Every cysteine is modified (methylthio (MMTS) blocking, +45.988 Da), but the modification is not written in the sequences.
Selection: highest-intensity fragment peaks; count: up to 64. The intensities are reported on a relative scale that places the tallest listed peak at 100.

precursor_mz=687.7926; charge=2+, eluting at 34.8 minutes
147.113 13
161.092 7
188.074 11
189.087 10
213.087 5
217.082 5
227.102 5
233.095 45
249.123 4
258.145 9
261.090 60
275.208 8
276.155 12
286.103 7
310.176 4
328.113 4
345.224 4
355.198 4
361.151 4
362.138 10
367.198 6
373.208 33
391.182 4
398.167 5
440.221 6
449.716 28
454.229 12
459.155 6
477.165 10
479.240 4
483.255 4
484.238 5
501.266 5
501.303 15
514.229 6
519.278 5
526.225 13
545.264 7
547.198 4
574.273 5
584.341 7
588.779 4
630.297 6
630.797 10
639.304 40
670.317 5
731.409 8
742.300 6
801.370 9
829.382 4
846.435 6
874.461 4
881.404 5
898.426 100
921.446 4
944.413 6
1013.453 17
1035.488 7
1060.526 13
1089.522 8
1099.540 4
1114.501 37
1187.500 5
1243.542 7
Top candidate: METDPDGQQPEK (99%)
Modifications: none | Monoisotopic mass: 1373.5769 Da | Error: -4.6 ppm | Intensity explained: 63% | Cleavages seen: 9 of 11 | Source protein: SWI/SNF complex subunit SMARCC1 (Smarcc1, P97496)
Peak assignments: y1 (147.11), y2 (276.16), y3 (373.21), y4 (501.27), y7 (801.37), y8 (898.43), y8++ (449.72), y9 (1013.45), y10 (1114.50), y11 (1243.54), b2 (261.09), b3 (362.14), b4 (477.17), y2-H2O (258.15), y3-H2O (355.20), y4-H2O (483.26), y4-NH3 (484.24), y8-NH3 (881.40), b4-H2O (459.16), a2 (233.10), int. TD-CO (189.09), int. DP (213.09), int. TD (217.08), int. PE (227.10), int. DPD (328.11), int. PDGQ (398.17), int. PDGQQ (526.23)

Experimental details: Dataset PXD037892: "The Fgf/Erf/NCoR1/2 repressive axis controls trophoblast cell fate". Sample source (organism): Mus musculus. Conditions of this sample: strain: TSGFP trophoblast stem cell line; material: trophoblast stem cells; genotype: Tbl1x-3xFlag overexpression; treatment: PD0325901; dose: 3 µM; extract: anti-FLAG co-immunoprecipitation of nuclear extract, on-bead digest; method: Orbitrap Fusion Lumos. Cleavage enzyme: trypsin. The experiment used HCD for fragmentation.